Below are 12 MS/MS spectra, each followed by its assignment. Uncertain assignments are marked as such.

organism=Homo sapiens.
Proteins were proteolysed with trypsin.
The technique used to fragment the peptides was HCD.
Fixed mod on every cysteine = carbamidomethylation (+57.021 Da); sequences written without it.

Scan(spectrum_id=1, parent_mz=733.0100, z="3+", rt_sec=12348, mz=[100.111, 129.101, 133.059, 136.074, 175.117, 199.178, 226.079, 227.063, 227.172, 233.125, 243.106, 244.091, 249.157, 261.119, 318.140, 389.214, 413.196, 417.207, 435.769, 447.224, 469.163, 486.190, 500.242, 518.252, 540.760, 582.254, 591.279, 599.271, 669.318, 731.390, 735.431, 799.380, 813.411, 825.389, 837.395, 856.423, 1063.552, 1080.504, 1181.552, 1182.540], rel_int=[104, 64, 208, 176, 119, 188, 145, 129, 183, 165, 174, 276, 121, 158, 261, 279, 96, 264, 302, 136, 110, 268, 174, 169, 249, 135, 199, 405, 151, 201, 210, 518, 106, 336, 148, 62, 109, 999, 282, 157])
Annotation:
y1 +R: 175.117
y4 +SQG: 447.224
y8: 825.389
y8++: 413.196
y11 +PAS: 1080.504
y11++: 540.760
y12 +T: 1181.552
y12++: 591.279
y14++ +GV: 669.318
y16++ +PY: 799.380
b2 +DQ: 244.091
b4 +QN: 486.190
b5 +L: 599.271
b2-H2O: 226.079
b2-NH3: 227.063
b4-NH3: 469.163
int PY-CO: 233.125
int QN: 243.106
int PY: 261.119
int PYG: 318.140
int PYGV: 417.207
int PYGVT: 518.252
imm Y: 136.074
Peptide call: DQQNLPYGVTPASPSGHSQGR at M+1 [good]
Share of listed intensity explained: 68%
Residues whose order the peaks leave open: D1-Q2, Q3-N4, P6-Y7, G8-V9, P11-S13, P14-H17, S18-G20

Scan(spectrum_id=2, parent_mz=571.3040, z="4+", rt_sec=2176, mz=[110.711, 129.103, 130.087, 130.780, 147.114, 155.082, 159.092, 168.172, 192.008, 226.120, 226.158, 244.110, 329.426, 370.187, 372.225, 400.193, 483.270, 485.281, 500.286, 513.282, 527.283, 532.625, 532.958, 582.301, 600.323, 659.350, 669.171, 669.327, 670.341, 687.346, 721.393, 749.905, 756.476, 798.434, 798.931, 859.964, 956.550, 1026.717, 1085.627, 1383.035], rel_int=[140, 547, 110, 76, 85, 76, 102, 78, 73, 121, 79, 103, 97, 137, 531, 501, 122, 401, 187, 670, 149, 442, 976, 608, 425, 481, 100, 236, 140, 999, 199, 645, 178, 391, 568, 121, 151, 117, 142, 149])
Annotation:
y1 +K: 147.114
y3 +PQ: 372.225
y5 +GA: 500.286
y7 +KK: 756.476
y9 +AE: 956.550
y13++: 721.393
y14++ +G: 749.905
y15++ +P: 798.434
y15+++: 532.625
b4: 400.193
b5 +L: 513.282
b7 +SS: 687.346
y1-H2O: 129.103
y1-NH3: 130.087
b6-H2O: 582.301
b7-H2O: 669.327
a7: 659.350
int PG: 155.082
int PQ: 226.120
int GW: 244.110
imm W: 159.092
y15++ 13C: 798.931
Peptide call: RGEGLSSPGGWLEAEKKGAPQK [good]
Precursor error: +2.4 ppm
Share of listed intensity explained: 69%
Residues whose order the peaks leave open: R1-G4, G10-E13, A14-E15, G18-A19, P20-Q21

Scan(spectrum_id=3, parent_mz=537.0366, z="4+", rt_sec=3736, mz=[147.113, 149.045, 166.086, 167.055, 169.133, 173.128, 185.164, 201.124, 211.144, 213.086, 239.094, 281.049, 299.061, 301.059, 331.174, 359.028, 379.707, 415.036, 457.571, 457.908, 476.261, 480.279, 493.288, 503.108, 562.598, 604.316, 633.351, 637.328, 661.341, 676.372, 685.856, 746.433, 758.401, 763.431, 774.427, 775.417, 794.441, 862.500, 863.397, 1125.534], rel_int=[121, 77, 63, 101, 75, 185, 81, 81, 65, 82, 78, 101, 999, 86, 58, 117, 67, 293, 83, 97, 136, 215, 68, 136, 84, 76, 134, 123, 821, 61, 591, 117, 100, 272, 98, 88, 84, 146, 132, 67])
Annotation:
y1 +K: 147.113
y4 +YAV: 480.279
y7 +SQV: 794.441
y11++: 637.328
y12++ +P: 685.856
y12+++: 457.571
b4: 476.261
b5 +Q: 604.316
b6 +G: 661.341
b6++: 331.174
b7 +L: 774.427
a7: 746.433
y12+++ 13C: 457.908
Peptide call: RFTAQGLPDLNHSQVYAVK at M+1 [good]
Share of listed intensity explained: 41%
Residues whose order the peaks leave open: R1-A4, D9-H12, S13-V15, Y16-V18

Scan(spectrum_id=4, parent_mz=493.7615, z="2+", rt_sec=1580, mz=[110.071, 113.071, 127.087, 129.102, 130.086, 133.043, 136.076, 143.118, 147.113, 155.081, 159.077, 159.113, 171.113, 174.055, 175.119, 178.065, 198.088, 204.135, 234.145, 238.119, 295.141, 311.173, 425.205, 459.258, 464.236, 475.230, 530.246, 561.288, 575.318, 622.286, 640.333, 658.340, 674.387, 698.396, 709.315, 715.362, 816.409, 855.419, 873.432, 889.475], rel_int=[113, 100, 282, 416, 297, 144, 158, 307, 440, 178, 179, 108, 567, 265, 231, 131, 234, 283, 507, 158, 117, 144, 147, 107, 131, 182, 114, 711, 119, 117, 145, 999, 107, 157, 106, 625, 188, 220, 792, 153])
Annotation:
y1 +K: 147.113
y2 +S: 234.145
y4 +TE: 464.236
y5 +P: 561.288
y6 +P: 658.340
y7 +G: 715.362
y8 +T: 816.409
y9 +G: 873.432
b2 +IG: 171.113
y1-H2O: 129.102
y1-NH3: 130.086
y6-H2O: 640.333
y9-H2O: 855.419
b4-H2O: 311.173
a2: 143.118
int GP-CO: 127.087
int GP: 155.081
int GT: 159.077
int PPTE: 425.205
Peptide call: IGTGPPTESK [firm]
Precursor error: +0.4 ppm
Share of listed intensity explained: 69%
Residues whose order the peaks leave open: T7-E8

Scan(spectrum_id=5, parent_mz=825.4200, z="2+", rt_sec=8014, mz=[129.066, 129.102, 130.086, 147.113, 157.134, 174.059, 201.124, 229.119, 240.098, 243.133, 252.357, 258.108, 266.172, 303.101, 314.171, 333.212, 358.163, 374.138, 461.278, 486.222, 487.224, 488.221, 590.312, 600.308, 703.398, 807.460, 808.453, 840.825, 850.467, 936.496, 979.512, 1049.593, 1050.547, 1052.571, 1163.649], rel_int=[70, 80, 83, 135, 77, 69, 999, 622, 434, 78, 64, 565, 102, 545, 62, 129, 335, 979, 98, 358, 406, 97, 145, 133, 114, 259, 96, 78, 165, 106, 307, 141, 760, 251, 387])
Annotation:
y1 +K: 147.113
y3 +SV: 333.212
y4 +Q: 461.278
y5 +E: 590.312
y6 +L: 703.398
y7 +F: 850.467
y8 +E: 979.512
y9 +A: 1050.547
y10 +I: 1163.649
b2 +DI: 229.119
b3 +E: 358.163
b4 +Q: 486.222
y1-H2O: 129.102
y1-NH3: 130.086
a2: 201.124
int EQ-H2O: 240.098
int IE: 243.133
int EQ: 258.108
int IAE: 314.171
Peptide call: DIEQIAEFLEQSVK at M+1 [good]
Share of listed intensity explained: 63%
Residues whose order the peaks leave open: D1-I2, S12-V13

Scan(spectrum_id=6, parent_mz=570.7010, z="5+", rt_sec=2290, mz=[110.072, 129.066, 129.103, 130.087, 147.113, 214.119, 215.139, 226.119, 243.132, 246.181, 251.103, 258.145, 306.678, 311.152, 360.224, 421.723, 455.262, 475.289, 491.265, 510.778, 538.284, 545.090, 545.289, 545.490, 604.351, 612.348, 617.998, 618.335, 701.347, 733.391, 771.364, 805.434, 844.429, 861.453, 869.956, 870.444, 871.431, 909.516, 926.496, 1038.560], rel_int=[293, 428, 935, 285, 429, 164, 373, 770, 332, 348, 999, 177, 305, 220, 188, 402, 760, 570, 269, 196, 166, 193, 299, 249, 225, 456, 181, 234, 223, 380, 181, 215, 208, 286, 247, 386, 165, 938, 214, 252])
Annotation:
y1 +K: 147.113
y4 +SLQ: 475.289
y5 +H: 612.348
y5++: 306.678
y8 +PSL: 909.516
y8++: 455.262
y9 +E: 1038.560
y14++: 805.434
y15++ +E: 869.956
y16++ +L: 926.496
y16+++: 617.998
y25^5: 545.090
b2 +GA: 129.066
b3 +P: 226.119
y1-H2O: 129.103
y1-NH3: 130.087
y2-NH3: 258.145
y9-H2O++: 510.778
int GGV: 214.119
int LE-CO: 215.139
int LE: 243.132
imm H: 110.072
y25^5 13C: 545.289
y25^5 13C2: 545.490
y16+++ 13C: 618.335
Peptide call: GAPQKDSTGGVLEESNKIEPSLHSLQK [good]
Precursor error: +4.2 ppm
Share of listed intensity explained: 67%
Residues whose order the peaks leave open: G1-A2, Q4-V11, E14-I18, P20-L22, S24-Q26

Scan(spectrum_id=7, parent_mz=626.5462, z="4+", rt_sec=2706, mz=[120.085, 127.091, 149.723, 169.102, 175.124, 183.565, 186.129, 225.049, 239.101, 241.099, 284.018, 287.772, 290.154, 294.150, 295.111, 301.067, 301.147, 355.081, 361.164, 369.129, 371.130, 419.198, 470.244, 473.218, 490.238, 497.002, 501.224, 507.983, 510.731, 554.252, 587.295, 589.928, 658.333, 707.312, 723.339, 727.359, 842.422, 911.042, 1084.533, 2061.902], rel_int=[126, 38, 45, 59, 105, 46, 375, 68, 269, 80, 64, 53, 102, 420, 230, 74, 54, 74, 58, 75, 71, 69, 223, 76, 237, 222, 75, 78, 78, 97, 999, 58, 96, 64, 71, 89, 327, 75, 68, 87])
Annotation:
b2-NH3: 239.101
Peptide call: [+42.0106]-NVMSAFGLTDDQVSGPPSAPAEDR [tentative]

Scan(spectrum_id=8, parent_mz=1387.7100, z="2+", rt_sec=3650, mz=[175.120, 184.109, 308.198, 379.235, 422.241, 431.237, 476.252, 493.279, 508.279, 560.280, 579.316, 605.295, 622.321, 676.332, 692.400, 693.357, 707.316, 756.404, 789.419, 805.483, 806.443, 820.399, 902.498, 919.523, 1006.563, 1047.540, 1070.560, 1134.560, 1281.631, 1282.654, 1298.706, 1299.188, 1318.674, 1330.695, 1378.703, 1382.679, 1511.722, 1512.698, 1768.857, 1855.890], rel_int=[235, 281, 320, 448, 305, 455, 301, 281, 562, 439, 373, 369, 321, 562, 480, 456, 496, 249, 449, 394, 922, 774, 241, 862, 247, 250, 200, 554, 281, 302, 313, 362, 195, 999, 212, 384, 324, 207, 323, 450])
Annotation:
y1 +R: 175.120
y3 +QQ: 431.237
y4 +E: 560.280
y5 +M[+15.9949]: 707.316
y6 +L: 820.399
y9 +SQV: 1134.560
y10 +F: 1281.631
y11 +T: 1382.679
y12 +E: 1511.722
y15 +GSL: 1768.857
y16 +S: 1855.890
y24++: 1330.695
b4: 422.241
b5 +A: 493.279
b6 +E: 622.321
b7 +A: 693.357
b8 +L: 806.443
b9 +L: 919.523
b10 +S: 1006.563
y6-CH4SO: 756.404
y9-CH4SO: 1070.560
y11-CH4SO: 1318.674
b5-NH3: 476.252
b6-NH3: 605.295
b7-NH3: 676.332
b8-NH3: 789.419
b9-NH3: 902.498
a2: 184.109
parent-H2O++: 1378.703
int PPL: 308.198
int PPLA: 379.235
int PPLAE: 508.279
int PPLAEA: 579.316
Peptide call: NPPLAEALLSGSLETFSQVLM[+15.9949]EQQR [firm]
Precursor error: +3.5 ppm
Share of listed intensity explained: 86%
Residues whose order the peaks leave open: P2-L4, G11-L13, S17-V19

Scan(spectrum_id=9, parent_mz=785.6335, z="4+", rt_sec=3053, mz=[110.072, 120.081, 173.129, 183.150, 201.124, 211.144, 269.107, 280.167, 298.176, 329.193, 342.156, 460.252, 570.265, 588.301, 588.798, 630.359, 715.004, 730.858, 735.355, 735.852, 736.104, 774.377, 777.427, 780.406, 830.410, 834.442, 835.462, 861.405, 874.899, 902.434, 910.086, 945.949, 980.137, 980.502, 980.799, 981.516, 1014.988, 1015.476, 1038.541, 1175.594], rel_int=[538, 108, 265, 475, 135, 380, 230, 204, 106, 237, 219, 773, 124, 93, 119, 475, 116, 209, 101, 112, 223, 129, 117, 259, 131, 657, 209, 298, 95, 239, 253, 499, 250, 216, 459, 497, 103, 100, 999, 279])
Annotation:
y4: 460.252
y6 +GL: 630.359
y7 +F: 777.427
y8 +G: 834.442
y9 +F: 981.516
y10 +G: 1038.541
y11 +H: 1175.594
y11++: 588.301
y14++ +GPM: 730.858
y15++ +S: 774.377
y18++ +GAQ: 902.434
y19++ +S: 945.949
y26+++: 910.086
y28+++ +PL: 980.137
y28++++: 735.355
b2 +IS: 201.124
b3 +P: 298.176
b3-H2O: 280.167
a2: 173.129
int PL-CO: 183.150
int PL: 211.144
int MH: 269.107
int FGH: 342.156
imm H: 110.072
imm F: 120.081
y11++ 13C: 588.798
Peptide call: ISPLFGHLDMHSGAQSGPMHGFGFGLPTSR at M+1 [good]
Share of listed intensity explained: 76%
Residues whose order the peaks leave open: I1-S2, F5-H11, G13-Q15, G17-M19, G25-L26, P27-R30

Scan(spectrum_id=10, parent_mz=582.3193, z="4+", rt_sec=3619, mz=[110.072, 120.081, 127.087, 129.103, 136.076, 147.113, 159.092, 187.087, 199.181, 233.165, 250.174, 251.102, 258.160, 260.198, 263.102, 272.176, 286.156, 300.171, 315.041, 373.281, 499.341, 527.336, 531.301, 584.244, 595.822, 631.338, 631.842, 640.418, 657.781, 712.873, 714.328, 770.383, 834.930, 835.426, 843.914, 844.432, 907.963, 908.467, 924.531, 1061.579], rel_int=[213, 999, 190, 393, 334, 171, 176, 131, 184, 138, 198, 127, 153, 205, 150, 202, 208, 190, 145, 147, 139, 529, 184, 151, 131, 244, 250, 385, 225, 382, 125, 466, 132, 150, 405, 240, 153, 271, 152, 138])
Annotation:
y1 +K: 147.113
y2 +I: 260.198
y3 +I: 373.281
y7: 924.531
y8 +H: 1061.579
y8++: 531.301
y9++ +E: 595.822
y10++ +A: 631.338
y11++ +Y: 712.873
y12++ +D: 770.383
y13++ +F: 843.914
b4: 527.336
b5 +L: 640.418
y1-H2O: 129.103
a4: 499.341
int VW-CO: 258.160
int FD: 263.102
int WL-CO: 272.176
int VW: 286.156
int WL: 300.171
imm H: 110.072
imm F: 120.081
imm Y: 136.076
imm W: 159.092
y10++ 13C: 631.842
Peptide call: KVWLLFDYAEHDLWHIIK [firm]
Precursor error: +7.3 ppm
Share of listed intensity explained: 73%
Residues whose order the peaks leave open: K1-L4, D12-H15

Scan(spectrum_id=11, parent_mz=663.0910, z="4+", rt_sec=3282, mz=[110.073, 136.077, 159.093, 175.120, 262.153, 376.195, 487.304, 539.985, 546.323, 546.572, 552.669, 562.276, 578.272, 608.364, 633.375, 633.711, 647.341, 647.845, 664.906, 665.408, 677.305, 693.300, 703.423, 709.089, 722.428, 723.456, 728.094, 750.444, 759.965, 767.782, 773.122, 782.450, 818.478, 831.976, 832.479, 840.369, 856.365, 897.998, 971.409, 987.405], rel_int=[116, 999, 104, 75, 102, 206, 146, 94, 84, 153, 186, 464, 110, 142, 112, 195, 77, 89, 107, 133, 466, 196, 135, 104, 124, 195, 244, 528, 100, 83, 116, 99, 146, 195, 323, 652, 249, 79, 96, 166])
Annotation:
y1 +R: 175.120
y2 +S: 262.153
y3 +N: 376.195
y4 +W: 562.276
y5 +D: 677.305
y6 +Y: 840.369
y7 +M[+15.9949]: 987.405
b6: 723.456
b8++ +LH: 487.304
b10++ +IE: 608.364
b11++ +L: 664.906
b13++ +NG: 750.444
b14++ +Y: 831.976
imm H: 110.073
imm Y: 136.077
imm W: 159.093
b11++ 13C: 665.408
b14++ 13C: 832.479
Peptide call: KRPLLDLHIELNGYM[+15.9949]YDWNSR [firm]
Precursor error: +6.8 ppm
Share of listed intensity explained: 64%
Residues whose order the peaks leave open: K1-D6, L7-H8, I9-E10, N12-G13

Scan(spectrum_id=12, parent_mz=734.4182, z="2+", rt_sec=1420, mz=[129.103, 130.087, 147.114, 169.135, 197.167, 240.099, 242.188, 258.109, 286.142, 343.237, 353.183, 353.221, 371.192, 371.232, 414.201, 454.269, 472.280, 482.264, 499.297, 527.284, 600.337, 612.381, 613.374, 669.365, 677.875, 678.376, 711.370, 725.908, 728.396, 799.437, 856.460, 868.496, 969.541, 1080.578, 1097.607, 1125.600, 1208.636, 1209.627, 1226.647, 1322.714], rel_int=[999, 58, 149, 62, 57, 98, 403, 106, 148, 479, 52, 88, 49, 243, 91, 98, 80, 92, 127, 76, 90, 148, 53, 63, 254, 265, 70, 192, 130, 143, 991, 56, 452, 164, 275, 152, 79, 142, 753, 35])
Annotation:
y1 +K: 147.114
y3 +PV: 343.237
y4 +E: 472.280
y5 +Q: 600.337
y6 +Q: 728.396
y7 +A: 799.437
y8 +G: 856.460
y9 +L: 969.541
y10 +Q: 1097.607
y11 +E: 1226.647
y12++ +K: 677.875
b2 +LK: 242.188
b3 +E: 371.232
b4 +Q: 499.297
b5 +L: 612.381
b8 +GAQ: 868.496
b10 +QE: 1125.600
y1-H2O: 129.103
y1-NH3: 130.087
y4-H2O: 454.269
y6-NH3: 711.370
y10-NH3: 1080.578
y11-H2O: 1208.636
y11-NH3: 1209.627
y12-NH3++: 669.365
b3-H2O: 353.221
b4-NH3: 482.264
parent-NH3++: 725.908
int EQ-H2O: 240.099
int EQ: 258.109
y12++ 13C: 678.376
Peptide call: LKEQLGAQQEPVK [firm]
Precursor error: +8.5 ppm
Share of listed intensity explained: 92%
Residues whose order the peaks leave open: P11-V12